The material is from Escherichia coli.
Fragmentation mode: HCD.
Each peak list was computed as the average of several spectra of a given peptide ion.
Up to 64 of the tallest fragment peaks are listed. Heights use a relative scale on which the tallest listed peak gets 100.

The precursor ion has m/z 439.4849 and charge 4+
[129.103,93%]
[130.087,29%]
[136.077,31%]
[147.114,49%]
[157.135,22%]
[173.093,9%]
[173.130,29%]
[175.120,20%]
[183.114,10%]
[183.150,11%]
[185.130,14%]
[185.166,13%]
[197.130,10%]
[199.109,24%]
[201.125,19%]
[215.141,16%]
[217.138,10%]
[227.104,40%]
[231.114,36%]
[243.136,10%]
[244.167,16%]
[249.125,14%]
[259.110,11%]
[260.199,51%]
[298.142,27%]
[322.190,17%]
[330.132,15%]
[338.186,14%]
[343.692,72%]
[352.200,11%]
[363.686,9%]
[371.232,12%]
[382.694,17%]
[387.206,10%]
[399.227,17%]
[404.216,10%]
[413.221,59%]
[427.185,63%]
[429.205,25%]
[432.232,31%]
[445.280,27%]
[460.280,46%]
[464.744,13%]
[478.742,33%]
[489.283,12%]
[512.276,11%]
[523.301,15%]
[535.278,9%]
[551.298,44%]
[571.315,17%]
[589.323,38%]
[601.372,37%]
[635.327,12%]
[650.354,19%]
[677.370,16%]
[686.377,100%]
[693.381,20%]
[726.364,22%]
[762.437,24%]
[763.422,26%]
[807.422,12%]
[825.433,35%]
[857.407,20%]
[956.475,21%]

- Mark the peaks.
  147.114 -> y1; 260.199 -> y2; 460.280 -> y4; 589.323 -> y5; 686.377 -> y6; 343.692 -> y6++; 726.364 -> b6; 363.686 -> b6++; 825.433 -> b7; 413.221 -> b7++; 956.475 -> b8; 478.742 -> b8++; 535.278 -> b9++; 129.103 -> y1-H2O; 130.087 -> y1-NH3; 371.232 -> y3-H2O; 571.315 -> y5-H2O; 807.422 -> b7-H2O; 404.216 -> b7-H2O++; 298.142 -> int(PEA); 330.132 -> int(EAE); 338.186 -> int(HTV); 427.185 -> int(PEAE)

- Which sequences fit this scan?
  {"MKHTVEVMIPEAEIK": "firm, 99%"}

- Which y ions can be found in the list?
  y1, y2, y4, y5 and y6.

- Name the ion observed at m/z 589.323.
  The annotation at m/z 589.323 is y5, which stands for the last 5 residues (EAEIK), charge 1+.

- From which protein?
  Hypoxanthine phosphoribosyltransferase (hpt, P0A9M2), residues 1 to 15.

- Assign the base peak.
  The annotation at m/z 686.377 is y6, which stands for the last 6 residues (PEAEIK), charge 1+.